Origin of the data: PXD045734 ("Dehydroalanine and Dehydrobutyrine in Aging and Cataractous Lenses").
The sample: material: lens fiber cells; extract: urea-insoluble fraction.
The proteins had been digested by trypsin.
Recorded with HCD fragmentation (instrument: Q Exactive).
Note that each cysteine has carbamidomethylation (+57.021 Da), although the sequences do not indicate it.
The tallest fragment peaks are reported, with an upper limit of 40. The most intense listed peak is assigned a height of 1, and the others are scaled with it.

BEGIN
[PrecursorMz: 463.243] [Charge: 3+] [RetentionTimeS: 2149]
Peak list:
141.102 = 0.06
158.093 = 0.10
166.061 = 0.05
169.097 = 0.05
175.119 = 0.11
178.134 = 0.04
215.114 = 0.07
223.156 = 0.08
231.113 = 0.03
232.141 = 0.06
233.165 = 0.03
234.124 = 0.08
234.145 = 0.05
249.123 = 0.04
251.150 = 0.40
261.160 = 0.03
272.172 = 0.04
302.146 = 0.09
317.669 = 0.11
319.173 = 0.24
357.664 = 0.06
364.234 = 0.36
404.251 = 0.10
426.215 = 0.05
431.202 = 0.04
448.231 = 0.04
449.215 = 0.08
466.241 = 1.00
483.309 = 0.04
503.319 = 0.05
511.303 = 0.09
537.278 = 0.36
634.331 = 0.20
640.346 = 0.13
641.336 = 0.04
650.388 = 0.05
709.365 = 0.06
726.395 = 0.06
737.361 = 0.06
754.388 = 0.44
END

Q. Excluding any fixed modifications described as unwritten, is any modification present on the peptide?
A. No modifications to list.

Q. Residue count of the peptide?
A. Peptide length = 12 residues.

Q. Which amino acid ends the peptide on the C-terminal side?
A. R, arginine.

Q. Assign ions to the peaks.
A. 466.241 = y4, 754.388 = b6, 251.150 = b2, 537.278 = y5, 364.234 = b3, 319.173 = y3, 634.331 = y6, 640.346 = b5, 317.669 = y6++, 175.119 = y1, 158.093 = y1-NH3, 511.303 = b4, 302.146 = y3-NH3, 223.156 = a2, 449.215 = y4-NH3, 215.114 = y2-NH3, 232.141 = y2, 141.102 = internal PA-CO, 737.361 = b6-NH3, 726.395 = a6, 169.097 = internal PA, 448.231 = y4-H2O, 483.309 = a4, 233.165 = internal LF-CO, 261.160 = internal LF

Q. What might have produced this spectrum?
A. LHLFENPAFSGR
Probability: 0.99